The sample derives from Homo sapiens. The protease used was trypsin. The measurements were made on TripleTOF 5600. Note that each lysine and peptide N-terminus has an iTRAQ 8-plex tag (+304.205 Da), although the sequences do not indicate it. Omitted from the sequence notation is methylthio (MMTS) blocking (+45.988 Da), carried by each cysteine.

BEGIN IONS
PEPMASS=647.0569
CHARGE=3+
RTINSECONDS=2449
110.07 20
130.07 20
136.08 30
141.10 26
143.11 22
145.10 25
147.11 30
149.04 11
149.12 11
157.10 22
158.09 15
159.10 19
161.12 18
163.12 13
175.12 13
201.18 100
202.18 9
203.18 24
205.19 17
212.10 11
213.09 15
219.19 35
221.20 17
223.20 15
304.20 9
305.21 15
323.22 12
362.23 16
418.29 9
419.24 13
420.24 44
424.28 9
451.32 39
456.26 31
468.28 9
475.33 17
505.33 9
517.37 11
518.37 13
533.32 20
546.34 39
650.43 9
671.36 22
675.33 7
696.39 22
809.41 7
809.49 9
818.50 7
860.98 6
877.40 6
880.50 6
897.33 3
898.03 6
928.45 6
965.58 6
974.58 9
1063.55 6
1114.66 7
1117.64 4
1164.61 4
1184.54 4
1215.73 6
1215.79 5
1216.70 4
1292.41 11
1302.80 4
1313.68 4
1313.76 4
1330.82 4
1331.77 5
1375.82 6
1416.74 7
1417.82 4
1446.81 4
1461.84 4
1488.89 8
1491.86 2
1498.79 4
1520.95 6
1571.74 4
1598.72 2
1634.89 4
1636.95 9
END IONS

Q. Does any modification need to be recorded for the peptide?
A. No.

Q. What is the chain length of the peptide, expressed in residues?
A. 11 residues.

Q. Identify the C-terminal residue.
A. The residue is lysine (K).

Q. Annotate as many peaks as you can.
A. y1 451.32, y6 974.58, b1 420.24, b2 533.32, b3 696.39, b5 965.58, a2 505.33, Y immonium 136.08, whole tag 305.21

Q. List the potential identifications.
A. DLYIRPNIAQK (90%)

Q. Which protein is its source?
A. FACT complex subunit SPT16 (SUPT16H, Q9Y5B9), residues 664 to 674.

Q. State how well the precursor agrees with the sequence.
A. Taking 647.0577 as the calculated m/z, the error equals -1.2 ppm.

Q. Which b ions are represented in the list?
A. b1, b2, b3 and b5.